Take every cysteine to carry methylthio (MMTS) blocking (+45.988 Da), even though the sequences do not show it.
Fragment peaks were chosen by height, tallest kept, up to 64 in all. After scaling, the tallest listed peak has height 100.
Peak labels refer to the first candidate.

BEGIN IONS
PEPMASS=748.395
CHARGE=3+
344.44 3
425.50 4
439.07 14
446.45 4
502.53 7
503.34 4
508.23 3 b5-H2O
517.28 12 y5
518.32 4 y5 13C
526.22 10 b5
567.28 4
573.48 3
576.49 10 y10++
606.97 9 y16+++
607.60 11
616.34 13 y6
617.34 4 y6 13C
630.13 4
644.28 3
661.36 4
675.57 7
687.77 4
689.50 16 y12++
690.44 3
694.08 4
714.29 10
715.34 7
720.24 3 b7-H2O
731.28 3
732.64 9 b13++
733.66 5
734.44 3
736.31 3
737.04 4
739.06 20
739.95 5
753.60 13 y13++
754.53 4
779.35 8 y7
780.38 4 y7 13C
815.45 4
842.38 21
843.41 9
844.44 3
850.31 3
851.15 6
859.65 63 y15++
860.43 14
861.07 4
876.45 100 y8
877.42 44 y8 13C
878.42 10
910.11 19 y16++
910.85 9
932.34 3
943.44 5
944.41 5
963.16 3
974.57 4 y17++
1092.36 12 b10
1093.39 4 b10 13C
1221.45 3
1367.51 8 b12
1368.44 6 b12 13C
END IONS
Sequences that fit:
1. [-17.0265]-QALETPDKPEFKPYVAGTIR, very strong
Chemical formula: C103H159N25O31
Theoretical neutral mass: 2242.1634 Da
Matched intensity: 60%
Backbone bonds with an ion: 10 of 19
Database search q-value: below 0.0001
Source protein: Tropomodulin (BEMITA_LOCUS13714, A0A9P0G526)
Location: 112-131

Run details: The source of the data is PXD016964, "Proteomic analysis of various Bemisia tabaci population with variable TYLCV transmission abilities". organism=Bemisia tabaci. Conditions of this sample: material: whole adult insects; medium: cotton seedlings. Digestion protease: trypsin. Instrument = LTQ Orbitrap Velos. Fragments were measured at unit resolution, so match them within 0.5 m/z.